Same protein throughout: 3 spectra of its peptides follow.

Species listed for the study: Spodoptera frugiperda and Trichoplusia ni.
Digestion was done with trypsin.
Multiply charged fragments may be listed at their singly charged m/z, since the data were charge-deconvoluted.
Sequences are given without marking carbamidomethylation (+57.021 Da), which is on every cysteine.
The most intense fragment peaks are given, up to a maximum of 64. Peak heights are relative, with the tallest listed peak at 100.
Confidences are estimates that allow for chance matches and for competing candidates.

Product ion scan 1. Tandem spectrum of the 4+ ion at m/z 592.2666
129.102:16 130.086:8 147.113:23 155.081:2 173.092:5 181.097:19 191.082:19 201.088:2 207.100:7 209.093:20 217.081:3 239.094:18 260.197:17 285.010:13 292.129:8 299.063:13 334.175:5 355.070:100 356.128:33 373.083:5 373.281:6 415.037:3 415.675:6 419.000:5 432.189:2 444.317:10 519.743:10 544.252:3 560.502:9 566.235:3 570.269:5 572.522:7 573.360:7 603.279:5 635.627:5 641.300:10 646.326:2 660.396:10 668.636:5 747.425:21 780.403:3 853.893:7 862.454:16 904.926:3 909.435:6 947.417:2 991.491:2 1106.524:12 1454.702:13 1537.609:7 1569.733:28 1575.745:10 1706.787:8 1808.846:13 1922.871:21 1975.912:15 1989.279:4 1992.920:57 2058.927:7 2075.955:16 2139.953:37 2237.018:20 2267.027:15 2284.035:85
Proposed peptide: EPM[+15.9949]ANTHDYGKDEDSSEALLK (prob. 99%)
Ion assignments:
129.102 16 y(1)-H2O
130.086 8 y(1)-NH3
147.113 23 y(1)
155.081 2 unassigned
173.092 5 int EA-CO
181.097 19 unassigned
191.082 19 unassigned
201.088 2 int EA
207.100 7 unassigned
209.093 20 b(2)-H2O
217.081 3 int SE
239.094 18 unassigned
260.197 17 y(2)
285.010 13 unassigned
292.129 8 unassigned
299.063 13 unassigned
334.175 5 unassigned
355.070 100 unassigned
356.128 33 b(3)-H2O
373.083 5 unassigned
373.281 6 y(3)
415.037 3 unassigned
415.675 6 unassigned
419.000 5 unassigned
432.189 2 unassigned
444.317 10 y(4)
519.743 10 unassigned
544.252 3 unassigned
560.502 9 unassigned
566.235 3 unassigned
570.269 5 unassigned
572.522 7 unassigned
573.360 7 y(5)
603.279 5 y(16)³⁺
635.627 5 unassigned
641.300 10 y(17)³⁺
646.326 2 y(12)²⁺
660.396 10 y(6)
668.636 5 unassigned
747.425 21 y(7)
780.403 3 unassigned
853.893 7 y(15)²⁺
862.454 16 y(8)
904.926 3 unassigned
909.435 6 unassigned
947.417 2 unassigned
991.491 2 y(9)
1106.524 12 y(10)
1454.702 13 y(13)
1537.609 7 unassigned
1569.733 28 y(14)
1575.745 10 unassigned
1706.787 8 y(15)
1808.846 13 unassigned
1922.871 21 unassigned
1975.912 15 y(18)-NH3
1989.279 4 unassigned
1992.920 57 y(18)
2058.927 7 unassigned
2075.955 16 y(19)-CH4SO
2139.953 37 y(19)
2237.018 20 y(20)
2267.027 15 unassigned
2284.035 85 unassigned

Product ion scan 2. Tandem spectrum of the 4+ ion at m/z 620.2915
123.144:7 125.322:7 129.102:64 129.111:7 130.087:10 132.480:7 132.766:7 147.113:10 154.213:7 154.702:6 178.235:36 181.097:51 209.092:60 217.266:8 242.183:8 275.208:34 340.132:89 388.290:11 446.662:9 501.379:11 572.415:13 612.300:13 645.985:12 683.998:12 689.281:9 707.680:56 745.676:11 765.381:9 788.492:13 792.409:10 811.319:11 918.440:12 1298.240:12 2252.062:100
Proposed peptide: EPMANTHDYGKDEDSSEALLKK (prob. 99%)
Ion assignments:
123.144 7 unassigned
125.322 7 unassigned
129.102 64 y(1)-H2O
129.111 7 unassigned
130.087 10 y(1)-NH3
132.480 7 unassigned
132.766 7 unassigned
147.113 10 y(1)
154.213 7 unassigned
154.702 6 unassigned
178.235 36 unassigned
181.097 51 unassigned
209.092 60 b(2)-H2O
217.266 8 unassigned
242.183 8 unassigned
275.208 34 y(2)
340.132 89 b(3)-H2O
388.290 11 y(3)
446.662 9 unassigned
501.379 11 y(4)
572.415 13 y(5)
612.300 13 y(16)³⁺
645.985 12 y(17)³⁺
683.998 12 y(18)³⁺
689.281 9 unassigned
707.680 56 y(19)³⁺
745.676 11 unassigned
765.381 9 unassigned
788.492 13 y(7)
792.409 10 unassigned
811.319 11 unassigned
918.440 12 unassigned
1298.240 12 unassigned
2252.062 100 y(20)

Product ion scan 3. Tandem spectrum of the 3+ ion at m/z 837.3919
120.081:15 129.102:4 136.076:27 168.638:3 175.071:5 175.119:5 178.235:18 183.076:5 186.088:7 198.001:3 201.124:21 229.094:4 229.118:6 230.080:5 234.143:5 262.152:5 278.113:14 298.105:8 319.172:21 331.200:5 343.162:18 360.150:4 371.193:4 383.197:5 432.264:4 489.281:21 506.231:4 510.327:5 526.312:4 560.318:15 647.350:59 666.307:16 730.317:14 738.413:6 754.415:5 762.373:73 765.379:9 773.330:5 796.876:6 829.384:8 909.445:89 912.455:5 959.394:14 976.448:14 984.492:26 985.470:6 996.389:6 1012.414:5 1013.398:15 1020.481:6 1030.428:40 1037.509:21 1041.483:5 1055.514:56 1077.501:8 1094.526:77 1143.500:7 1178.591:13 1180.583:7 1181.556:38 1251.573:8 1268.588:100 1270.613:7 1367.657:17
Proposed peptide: INDMNGQADALVSSGQFDSAGIGSR (prob. 99%)
Ion assignments:
120.081 15 immonium F
129.102 4 unassigned
136.076 27 unassigned
168.638 3 unassigned
175.071 5 int SS
175.119 5 y(1)
178.235 18 unassigned
183.076 5 unassigned
186.088 7 int GQ
198.001 3 unassigned
201.124 21 unassigned
229.094 4 unassigned
229.118 6 unassigned
230.080 5 int ND
234.143 5 unassigned
262.152 5 y(2)
278.113 14 unassigned
298.105 8 unassigned
319.172 21 y(3)
331.200 5 unassigned
343.162 18 b(3)
360.150 4 int SSGQ
371.193 4 int ADAL
383.197 5 unassigned
432.264 4 y(4)
489.281 21 y(5)
506.231 4 unassigned
510.327 5 unassigned
526.312 4 unassigned
560.318 15 y(6)
647.350 59 y(7)
666.307 16 unassigned
730.317 14 unassigned
738.413 6 unassigned
754.415 5 unassigned
762.373 73 y(8)
765.379 9 unassigned
773.330 5 b(7)
796.876 6 unassigned
829.384 8 unassigned
909.445 89 y(9)
912.455 5 unassigned
959.394 14 b(9)
976.448 14 unassigned
984.492 26 unassigned
985.470 6 unassigned
996.389 6 unassigned
1012.414 5 b(10)-H2O
1013.398 15 b(10)-NH3
1020.481 6 y(10)-NH3
1030.428 40 b(10)
1037.509 21 y(10)
1041.483 5 unassigned
1055.514 56 unassigned
1077.501 8 y(11)-NH3
1094.526 77 y(11)
1143.500 7 b(11)
1178.591 13 unassigned
1180.583 7 unassigned
1181.556 38 y(12)
1251.573 8 y(13)-NH3
1268.588 100 y(13)
1270.613 7 unassigned
1367.657 17 y(14)

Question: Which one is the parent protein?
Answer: Spectrin alpha chain isoform X1 (LOC113494614, A0A7E5VKL6, Trichoplusia ni).